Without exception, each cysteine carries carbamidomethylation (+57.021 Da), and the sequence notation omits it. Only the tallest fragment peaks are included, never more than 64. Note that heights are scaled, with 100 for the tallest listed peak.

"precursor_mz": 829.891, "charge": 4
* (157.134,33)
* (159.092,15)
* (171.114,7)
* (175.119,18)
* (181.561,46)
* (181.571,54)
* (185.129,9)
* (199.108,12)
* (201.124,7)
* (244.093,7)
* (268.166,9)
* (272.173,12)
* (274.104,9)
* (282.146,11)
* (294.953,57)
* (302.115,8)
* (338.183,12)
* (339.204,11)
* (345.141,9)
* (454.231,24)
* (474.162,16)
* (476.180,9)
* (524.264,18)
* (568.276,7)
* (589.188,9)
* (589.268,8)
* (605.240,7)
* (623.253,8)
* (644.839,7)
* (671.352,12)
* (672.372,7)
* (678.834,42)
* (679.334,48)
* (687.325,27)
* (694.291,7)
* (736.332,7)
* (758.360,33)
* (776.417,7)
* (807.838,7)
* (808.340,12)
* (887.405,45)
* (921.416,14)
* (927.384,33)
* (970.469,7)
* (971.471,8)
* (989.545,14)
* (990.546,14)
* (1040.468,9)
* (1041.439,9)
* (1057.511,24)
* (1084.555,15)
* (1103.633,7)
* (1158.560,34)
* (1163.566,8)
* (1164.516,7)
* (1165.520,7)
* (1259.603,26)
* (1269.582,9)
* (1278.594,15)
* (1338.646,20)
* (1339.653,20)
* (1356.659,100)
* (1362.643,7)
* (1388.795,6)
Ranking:
- AISDAMFANPK(ac)ADWGDDIPTTK(ac)EAYWYR - 0.85
Share of listed intensity explained: 58%; Backbone bonds with an ion: 14 of 27; Species: Saccharomyces cerevisiae; Stretches of unproven order: A1-I2, S3-M6, A8-N9, P10-A12, D13-I18, P19-T20
Assigned peaks:
y10+	1356.659
y10++ iso1	679.334
y6+	887.405
y10++	678.834
y8+	1158.560
y5+	758.360
a2+	157.134
y4+	687.325
b12+	1259.603
y7+	1057.511
int(PK(ac)AD)	454.231
y10-H2O+ iso1	1339.653
y10-H2O+	1338.646
y1+	175.119
y3+	524.264
int(DWGD)	474.162
immonium W	159.092
b9+	921.416
y2+	338.183
int(PT)	199.108
int(PK(ac)A)	339.204
int(SDA)	274.104
b2+	185.129
int(PK(ac))	268.166
b6+	589.268
int(DW)	302.115
b7+	736.332
int(IS)	201.124
int(PT-CO)	171.114

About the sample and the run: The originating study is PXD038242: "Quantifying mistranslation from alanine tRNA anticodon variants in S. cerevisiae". The sample material stems from Saccharomyces cerevisiae. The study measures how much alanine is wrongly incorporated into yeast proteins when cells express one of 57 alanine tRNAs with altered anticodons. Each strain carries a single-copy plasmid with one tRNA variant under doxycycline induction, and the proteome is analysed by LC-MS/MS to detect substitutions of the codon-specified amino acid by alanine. Experimental condition: material: cells; medium: medium lacking leucine and uracil. Enzymatic digestion was performed using trypsin. The spectra come from Orbitrap Eclipse, and fragmentation was by HCD.